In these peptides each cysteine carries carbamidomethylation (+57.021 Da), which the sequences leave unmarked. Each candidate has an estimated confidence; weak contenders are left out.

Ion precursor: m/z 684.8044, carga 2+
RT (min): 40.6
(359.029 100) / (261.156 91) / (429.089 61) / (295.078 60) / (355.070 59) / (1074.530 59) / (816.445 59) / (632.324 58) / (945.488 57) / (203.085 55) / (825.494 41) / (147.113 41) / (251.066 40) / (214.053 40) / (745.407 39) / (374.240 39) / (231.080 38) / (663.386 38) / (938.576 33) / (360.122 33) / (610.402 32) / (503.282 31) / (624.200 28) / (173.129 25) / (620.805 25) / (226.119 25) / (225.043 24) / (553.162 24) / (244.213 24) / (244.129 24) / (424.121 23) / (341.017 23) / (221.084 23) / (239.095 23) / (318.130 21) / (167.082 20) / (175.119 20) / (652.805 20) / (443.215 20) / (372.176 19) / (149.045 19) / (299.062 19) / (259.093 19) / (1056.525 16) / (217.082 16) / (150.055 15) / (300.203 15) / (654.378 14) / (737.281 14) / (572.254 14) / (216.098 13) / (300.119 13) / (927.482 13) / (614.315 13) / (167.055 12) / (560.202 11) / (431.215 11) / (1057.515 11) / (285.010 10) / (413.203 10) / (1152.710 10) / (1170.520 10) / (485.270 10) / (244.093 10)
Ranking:
  M[Oxidation]M[Oxidation]EEAIEEINK [0.99]
Mods: oxidation on M1 and oxidation on M2
Molecular formula: C55H93N13O23S2
Calculated monoisotopic mass: 1367.5949 Da
Bond coverage: 9 of 10
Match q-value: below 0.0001
From protein: Rho guanine nucleotide exchange factor, putative (EHI_005910, C4M2M6)
Neutral mass: 1367.594 Da
Order not shown by the fragments: none
Fragment ions:
| m/z | ion |
|---|---|
| 147.113 | y1+ |
| 231.080 | b2-CH4SO+ |
| 244.129 | y2-NH3+ |
| 261.156 | y2+ |
| 295.078 | b2+ |
| 360.122 | b3-CH4SO+ |
| 372.176 | IEE internal |
| 374.240 | y3+ |
| 424.121 | b3+ |
| 443.215 | EEAI internal |
| 485.270 | y4-H2O+ |
| 503.282 | y4+ |
| 553.162 | b4+ |
| 560.202 | b5-CH4SO+ |
| 614.315 | y5-H2O+ |
| 624.200 | b5+ |
| 632.324 | y5+ |
| 652.805 | parent-CH4SO++ |
| 737.281 | b6+ |
| 745.407 | y6+ |
| 816.445 | y7+ |
| 927.482 | y8-H2O+ |
| 945.488 | y8+ |
| 1056.525 | y9-H2O+ |
| 1074.530 | y9+ |

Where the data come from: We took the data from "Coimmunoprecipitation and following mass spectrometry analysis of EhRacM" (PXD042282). Species: Entamoeba histolytica HM-1:IMSS. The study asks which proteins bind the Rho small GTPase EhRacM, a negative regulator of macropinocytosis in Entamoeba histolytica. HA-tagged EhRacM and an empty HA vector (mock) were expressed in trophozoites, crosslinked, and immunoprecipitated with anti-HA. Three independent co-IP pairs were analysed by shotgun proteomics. Conditions of this sample: strain: HM-1:IMSS; material: trophozoites; genotype: empty vector (pEhEx-HA mock); treatment: DSP crosslinking; medium: BIS medium; extract: anti-HA co-immunoprecipitation eluate. Digested with trypsin. Recorded on Orbitrap Fusion Lumos.